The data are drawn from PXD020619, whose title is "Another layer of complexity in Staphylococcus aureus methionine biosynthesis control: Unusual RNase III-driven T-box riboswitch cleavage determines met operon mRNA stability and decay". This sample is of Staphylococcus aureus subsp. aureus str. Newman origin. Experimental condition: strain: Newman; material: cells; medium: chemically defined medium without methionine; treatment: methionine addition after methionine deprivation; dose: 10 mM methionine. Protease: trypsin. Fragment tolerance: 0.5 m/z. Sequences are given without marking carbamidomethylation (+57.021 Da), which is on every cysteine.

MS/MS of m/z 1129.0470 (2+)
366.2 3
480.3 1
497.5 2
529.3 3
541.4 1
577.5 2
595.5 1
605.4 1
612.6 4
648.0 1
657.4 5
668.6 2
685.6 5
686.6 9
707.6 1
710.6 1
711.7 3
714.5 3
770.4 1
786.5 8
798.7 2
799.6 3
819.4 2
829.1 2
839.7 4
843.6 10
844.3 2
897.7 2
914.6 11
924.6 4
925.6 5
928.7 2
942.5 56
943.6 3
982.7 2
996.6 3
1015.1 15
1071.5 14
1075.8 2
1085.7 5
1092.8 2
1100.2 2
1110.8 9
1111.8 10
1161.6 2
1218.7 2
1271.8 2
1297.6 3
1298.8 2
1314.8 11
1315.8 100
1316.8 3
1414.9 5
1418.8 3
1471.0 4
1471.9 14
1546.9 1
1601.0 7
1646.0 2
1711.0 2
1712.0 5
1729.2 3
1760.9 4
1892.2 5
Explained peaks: 1315.8 y11 | 942.5 b8 | 1015.1 y17²⁺ | 1071.5 y18²⁺ | 1471.9 y13 | 914.6 a8 | 843.6 b7 | 786.5 b6 | 1601.0 y14 | 1414.9 y12 | 657.4 b5 | 925.6 b8-NH3 | 1892.2 y16 | 1712.0 y15-NH3 | 1760.9 b15 | 924.6 b8-H2O | 612.6 y5 | 839.7 y7 | 1729.2 y15 | 1418.8 b12 | 1316.8 y11 iso1 | 943.6 b8 iso1 | 711.7 y6 | 529.3 b4 | 366.2 b3 | 1646.0 b14 | 497.5 y4 | 1546.9 b13
Rank 1: DIHYQEGVPSYEQVDQLTK(+8.01)
ID confidence: firm
Formula: C93[13C]6H149N23[15N]2O35; Monoisotopic mass: 2256.0790 Da; Error: +0.2 ppm; Bonds covered: 12 of 18; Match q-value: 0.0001; Protein's organism: Staphylococcus aureus; Measured neutral mass: 2256.079 Da; Stretches of unproven order: P9-E12, Q16-K19